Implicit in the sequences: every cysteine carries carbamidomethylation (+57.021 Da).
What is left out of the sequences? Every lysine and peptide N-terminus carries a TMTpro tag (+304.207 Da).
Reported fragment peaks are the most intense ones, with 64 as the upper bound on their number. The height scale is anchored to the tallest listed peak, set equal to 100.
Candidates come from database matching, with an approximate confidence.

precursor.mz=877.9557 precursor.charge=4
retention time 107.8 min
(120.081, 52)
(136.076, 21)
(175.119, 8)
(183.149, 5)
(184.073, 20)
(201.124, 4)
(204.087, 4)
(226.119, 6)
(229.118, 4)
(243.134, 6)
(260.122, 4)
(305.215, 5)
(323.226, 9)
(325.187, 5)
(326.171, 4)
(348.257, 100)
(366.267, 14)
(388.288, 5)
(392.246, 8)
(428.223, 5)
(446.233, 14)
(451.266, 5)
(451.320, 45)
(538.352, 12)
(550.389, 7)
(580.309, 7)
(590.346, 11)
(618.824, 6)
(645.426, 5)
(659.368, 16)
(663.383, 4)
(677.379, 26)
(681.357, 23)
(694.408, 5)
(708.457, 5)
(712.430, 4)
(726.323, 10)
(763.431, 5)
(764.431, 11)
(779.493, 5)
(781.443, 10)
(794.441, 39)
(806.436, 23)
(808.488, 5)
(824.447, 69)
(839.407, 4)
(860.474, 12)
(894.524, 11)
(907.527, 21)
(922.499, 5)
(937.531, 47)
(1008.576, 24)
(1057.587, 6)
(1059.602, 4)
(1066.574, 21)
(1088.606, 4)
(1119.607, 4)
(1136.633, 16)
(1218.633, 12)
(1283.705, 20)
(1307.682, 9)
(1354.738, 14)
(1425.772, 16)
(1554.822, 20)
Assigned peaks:
Imm-F 120.081
Imm-Y 136.076
y1+ 175.119
int LS 201.124
int LD 229.118
int IE 243.134
int TSA 260.122
whole tag 305.215
a1+ 392.246
y3+ 451.266
y4+ 580.309
b3+ 590.346
b4-H2O+ 659.368
b4+ 677.379
y5+ 681.357
y6+ 794.441
b5-H2O+ 806.436
b5+ 824.447
y7+ 907.527
b6+ 937.531
y8+ 1008.576
b7+ 1066.574
y9-NH3+ 1119.607
y9+ 1136.633
y10+ 1283.705
b10-H2O+ 1307.682
y11+ 1354.738
y12+ 1425.772
y13+ 1554.822
Possible identities:
1) N(+0.98)GLSFIETSALDSTNVEAAFQTILTEIYR: fairly confident
Mods: deamidation on N1
Formula: C150[13C]7H247N35[15N]2O53
Calculated monoisotopic mass: 3507.7946 Da
Precursor error: -0.2 ppm
Cleavages seen: 17 of 28
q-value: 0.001
From protein: Ras-related protein Rab-11A (Rab11a, P62494)
Neutral mass: 3507.794 Da

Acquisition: Species sampled: Rattus norvegicus. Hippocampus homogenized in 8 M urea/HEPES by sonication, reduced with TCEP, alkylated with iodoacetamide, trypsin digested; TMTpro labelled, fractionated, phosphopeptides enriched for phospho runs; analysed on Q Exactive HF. The proteins were cleaved with trypsin. Spectrometer: Q Exactive HF.